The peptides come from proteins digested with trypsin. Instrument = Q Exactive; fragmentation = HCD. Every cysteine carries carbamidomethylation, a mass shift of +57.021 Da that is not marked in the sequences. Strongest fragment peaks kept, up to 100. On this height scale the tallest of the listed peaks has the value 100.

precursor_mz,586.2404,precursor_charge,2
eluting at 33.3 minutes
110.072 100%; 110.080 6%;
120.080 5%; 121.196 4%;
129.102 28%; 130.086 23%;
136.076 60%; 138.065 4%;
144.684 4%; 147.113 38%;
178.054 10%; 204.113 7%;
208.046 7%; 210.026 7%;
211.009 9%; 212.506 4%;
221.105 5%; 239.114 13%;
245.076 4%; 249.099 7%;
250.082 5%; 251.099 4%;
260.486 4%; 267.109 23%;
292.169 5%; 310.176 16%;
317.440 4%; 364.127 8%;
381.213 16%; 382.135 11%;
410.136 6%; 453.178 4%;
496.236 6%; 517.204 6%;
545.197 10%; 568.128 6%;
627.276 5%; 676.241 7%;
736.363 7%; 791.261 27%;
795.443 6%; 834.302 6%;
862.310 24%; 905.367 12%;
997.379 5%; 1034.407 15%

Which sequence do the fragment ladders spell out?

At charge 2+, a precursor m/z of 586.2404 gives a neutral mass of 1170.466 Da.

y series, C-terminal end first, starting from the mass of water plus a proton (19.018):
y1 147.113: +128.095 = K
y2 310.176: +163.063 = Y
y3 381.213: +71.037 = A
y4 496.236: +115.023 = D
y5 627.276: +131.040 = M
y7 905.367: +278.091 = a gap (could be D + Y, or F + M, or M + M(+15.99), in either order)
y8 1034.407: +129.040 = E
Mass difference, last y ion to MH+: 137.07 = H

b series, reading in from the N-terminus, initial value a proton (1.007):
b2 267.109: +266.102 = a gap (could be E + H, in either order)
b3 382.135: +115.026 = D
b4 545.197: +163.062 = Y
b5 676.241: +131.044 = M
b6 791.261: +115.020 = D
b7 862.310: +71.049 = A
End of the b ladder to MH+ - H2O: 291.15 = a gap (could be K + Y, in either order)

Sequence matched: HEDYMDAYK (theoretical mass 1170.465 Da).

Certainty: 0.99
Assigned peaks: 110.072: imm. H, 129.102: y1-H2O, 130.086: y1-NH3, 136.076: imm. Y, 147.113: y1, 239.114: a2, 245.076: int ED, 249.099: b2-H2O, 267.109: b2, 310.176: y2, 364.127: b3-H2O, 381.213: y3, 382.135: b3, 410.136: int DYM, 496.236: y4, 517.204: a4, 545.197: b4, 627.276: y5, 676.241: b5, 791.261: b6, 834.302: a7, 862.310: b7, 905.367: y7, 1034.407: y8